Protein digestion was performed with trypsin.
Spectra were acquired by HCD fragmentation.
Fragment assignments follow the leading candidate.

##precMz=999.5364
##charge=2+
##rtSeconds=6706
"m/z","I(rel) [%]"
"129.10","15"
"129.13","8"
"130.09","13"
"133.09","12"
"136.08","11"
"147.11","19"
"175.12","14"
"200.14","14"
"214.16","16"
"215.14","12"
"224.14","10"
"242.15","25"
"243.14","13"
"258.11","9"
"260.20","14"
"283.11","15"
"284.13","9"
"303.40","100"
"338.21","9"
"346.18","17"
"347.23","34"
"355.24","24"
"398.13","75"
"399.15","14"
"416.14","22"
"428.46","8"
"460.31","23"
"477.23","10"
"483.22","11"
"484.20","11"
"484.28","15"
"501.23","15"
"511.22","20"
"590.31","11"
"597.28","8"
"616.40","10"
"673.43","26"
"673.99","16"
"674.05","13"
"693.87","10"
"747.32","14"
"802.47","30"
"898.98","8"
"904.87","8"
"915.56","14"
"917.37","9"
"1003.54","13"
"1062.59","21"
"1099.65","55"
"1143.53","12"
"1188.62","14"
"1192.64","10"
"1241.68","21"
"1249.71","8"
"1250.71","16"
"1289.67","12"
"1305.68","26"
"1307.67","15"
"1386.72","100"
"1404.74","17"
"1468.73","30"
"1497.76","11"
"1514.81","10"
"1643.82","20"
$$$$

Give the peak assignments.
m/z 175.12: y1
m/z 346.18: y4
m/z 477.23: y5
m/z 590.31: y6
m/z 1003.54: y10
m/z 1188.62: y12
m/z 1289.67: y13
m/z 1386.72: y14
m/z 693.87: y14^2
m/z 1643.82: y16
m/z 242.15: b2
m/z 355.24: b3
m/z 484.28: b4
m/z 1497.76: y15-17
m/z 224.14: b2-18
m/z 338.21: b3-17
m/z 214.16: a2

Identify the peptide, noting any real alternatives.
QLIEQPTGQSINVIMGGGR
Confidence: fairly confident, 90%

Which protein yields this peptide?
alkaline phosphatase (CG16771, A8E6R0), residues 285 to 303 (shared; other genes: 1).